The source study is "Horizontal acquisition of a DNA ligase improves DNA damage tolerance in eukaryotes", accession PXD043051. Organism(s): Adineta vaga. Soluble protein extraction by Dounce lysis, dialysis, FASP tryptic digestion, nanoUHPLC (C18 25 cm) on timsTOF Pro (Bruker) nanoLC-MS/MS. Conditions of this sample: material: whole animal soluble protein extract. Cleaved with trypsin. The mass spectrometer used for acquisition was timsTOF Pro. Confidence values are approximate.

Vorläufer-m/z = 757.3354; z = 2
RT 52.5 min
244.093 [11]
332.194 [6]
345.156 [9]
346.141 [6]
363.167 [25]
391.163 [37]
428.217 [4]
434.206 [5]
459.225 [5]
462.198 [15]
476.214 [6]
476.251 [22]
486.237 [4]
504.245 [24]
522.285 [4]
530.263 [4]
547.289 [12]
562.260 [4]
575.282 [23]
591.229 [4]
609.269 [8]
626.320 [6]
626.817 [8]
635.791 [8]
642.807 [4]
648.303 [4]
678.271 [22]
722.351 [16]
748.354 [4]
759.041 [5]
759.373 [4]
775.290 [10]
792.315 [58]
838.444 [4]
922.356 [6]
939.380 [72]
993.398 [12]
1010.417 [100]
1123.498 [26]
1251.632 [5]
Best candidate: GDAFIAFNSDDDAR
Est. probability: 0.99
Also possible: -
Modifications: none
Formula: C64H92N18O25
Monoisotopic mass: 1512.6481 Da
Error: +5.4 ppm
Bond coverage: 8 of 13
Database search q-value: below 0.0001
Observed mass: 1512.656 Da
Fragment ions: b3 (244.093); a4 (363.167); b4 (391.163); y4 (476.214); a5 (476.251); b5-H2O (486.237); b5 (504.245); a6 (547.289); y10^2 (562.260); b6 (575.282); y5 (591.229); y11^2 (635.791); y6 (678.271); b7 (722.351); y7-NH3 (775.290); y7 (792.315); y8-NH3 (922.356); y8 (939.380); y9-NH3 (993.398); y9 (1010.417); y10 (1123.498)